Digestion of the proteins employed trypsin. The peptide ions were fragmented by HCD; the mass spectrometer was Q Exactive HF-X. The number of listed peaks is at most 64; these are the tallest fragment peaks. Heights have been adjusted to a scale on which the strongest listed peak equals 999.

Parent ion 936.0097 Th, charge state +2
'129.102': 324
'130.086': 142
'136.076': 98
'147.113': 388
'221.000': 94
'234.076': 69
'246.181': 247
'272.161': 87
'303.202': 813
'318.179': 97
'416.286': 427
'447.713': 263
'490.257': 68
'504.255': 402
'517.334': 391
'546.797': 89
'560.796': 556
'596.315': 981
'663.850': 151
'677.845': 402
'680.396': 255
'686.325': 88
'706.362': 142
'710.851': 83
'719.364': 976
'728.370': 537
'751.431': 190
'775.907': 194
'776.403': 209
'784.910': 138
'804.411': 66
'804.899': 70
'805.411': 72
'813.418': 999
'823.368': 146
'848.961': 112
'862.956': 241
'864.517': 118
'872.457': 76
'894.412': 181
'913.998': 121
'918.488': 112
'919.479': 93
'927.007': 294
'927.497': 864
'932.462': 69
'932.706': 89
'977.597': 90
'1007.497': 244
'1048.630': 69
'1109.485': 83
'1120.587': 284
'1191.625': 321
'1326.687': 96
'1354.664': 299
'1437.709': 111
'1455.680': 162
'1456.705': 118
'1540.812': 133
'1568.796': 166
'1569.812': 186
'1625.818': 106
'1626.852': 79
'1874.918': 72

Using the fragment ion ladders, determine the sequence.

A precursor at m/z 936.0097 with charge 2+ means a neutral mass of 1870.005 Da.

y series, read from the C-terminus, beginning at water plus a proton (19.018):
y1 147.113: +128.095 = K
y2 246.181: +99.068 = V
y3 303.202: +57.021 = G
y4 416.286: +113.084 = L/I
y5 517.334: +101.048 = T
y6 680.396: +163.062 = Y
y7 751.431: +71.035 = A
y8 864.517: +113.086 = L/I
y9 977.597: +113.080 = L/I
y10 1048.630: +71.033 = A
From the final y ion to the full peptide (MH+): 822.38 = a gap, not read here

b ladder from the N-terminus, baseline proton = 1.007:
b? 686.325: +685.318 = a gap, not read here
b? 823.368: +137.043 = H
b? 894.412: +71.044 = A
b? 1007.497: +113.085 = L/I
b? 1120.587: +113.090 = L/I
b? 1191.625: +71.038 = A

Partial sequence: [685.318]HALLAYTLGVK. Read L as L or I.

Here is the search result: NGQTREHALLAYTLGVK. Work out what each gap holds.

NGQTRE weighs 685.314, for the gap of 685.318.
Total: 1870.006 Da calculated, 1870.005 Da from the precursor.

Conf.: 0.99
Fragment annotation:
mz,ion
129.102,y1-H2O
130.086,y1-NH3
136.076,imm. Y
147.113,y1
246.181,y2
272.161,TLG internal
303.202,y3
416.286,y4
447.713,b8^2
504.255,b9^2
517.334,y5
560.796,b10^2
596.315,b11^2
677.845,b12^2
680.396,y6
686.325,b6
719.364,b13-H2O^2
728.370,b13^2
751.431,y7
775.907,b14-H2O^2
776.403,b14-NH3^2
784.910,b14^2
804.411,b15-H2O^2
804.899,b15-NH3^2
813.418,b15^2
823.368,b7
862.956,b16^2
864.517,y8
894.412,b8
927.007,prec-H2O^2
927.497,prec-NH3^2
977.597,y9
1007.497,b9
1048.630,y10
1120.587,b10
1191.625,b11
1326.687,a12
1354.664,b12
1437.709,b13-H2O
1540.812,a14
1568.796,b14
1569.812,b14+i
1625.818,b15